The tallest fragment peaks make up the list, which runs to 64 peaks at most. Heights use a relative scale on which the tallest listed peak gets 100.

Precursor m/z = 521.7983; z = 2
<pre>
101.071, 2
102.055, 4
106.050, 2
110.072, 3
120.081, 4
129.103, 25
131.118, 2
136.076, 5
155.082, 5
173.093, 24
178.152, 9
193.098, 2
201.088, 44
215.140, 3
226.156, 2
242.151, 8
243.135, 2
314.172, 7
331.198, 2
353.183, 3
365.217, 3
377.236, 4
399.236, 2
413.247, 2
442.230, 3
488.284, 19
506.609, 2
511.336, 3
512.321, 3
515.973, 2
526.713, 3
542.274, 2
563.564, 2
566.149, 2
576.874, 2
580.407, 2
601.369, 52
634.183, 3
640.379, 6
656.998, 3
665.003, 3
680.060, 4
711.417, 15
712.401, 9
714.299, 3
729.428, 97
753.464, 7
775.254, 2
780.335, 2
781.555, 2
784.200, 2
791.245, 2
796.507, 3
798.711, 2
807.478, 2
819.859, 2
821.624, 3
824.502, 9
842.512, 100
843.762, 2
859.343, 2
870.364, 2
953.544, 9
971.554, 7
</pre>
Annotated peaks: y(4) (488.284), y(5) +I (601.369), y(6) +Q (729.428), y(6)++ (365.217), y(7) +I (842.512), y(8) +E (971.554), b(2) +AE (201.088), b(3) +I (314.172), b(4) +Q (442.230), b(6) +IR (711.417), b(7) +I (824.502), b(8) +E (953.544), y(6)-NH3 (712.401), y(7)-NH3++ (413.247), b(7)-NH3 (807.478), a(2) (173.093), a(7) (796.507), internal EI-CO (215.140), internal IQ (242.151), internal EI (243.135), internal RIE (399.236), internal IQIR (511.336), internal IRIE (512.321), imm(Q) (101.071), imm(E) (102.055)
Peptide: AEIQIRIEA, 99%
Calculated monoisotopic mass: 1041.5819 Da
Bonds covered: 8 of 8
Species: Homo sapiens

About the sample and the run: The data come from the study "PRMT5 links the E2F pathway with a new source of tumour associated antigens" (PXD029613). Sample origin: Homo sapiens. Experimental condition: strain: HCT116; material: colon cancer cells. The analysis was done without digesting the sample with a protease. Instrument for these spectra: Orbitrap Fusion Lumos.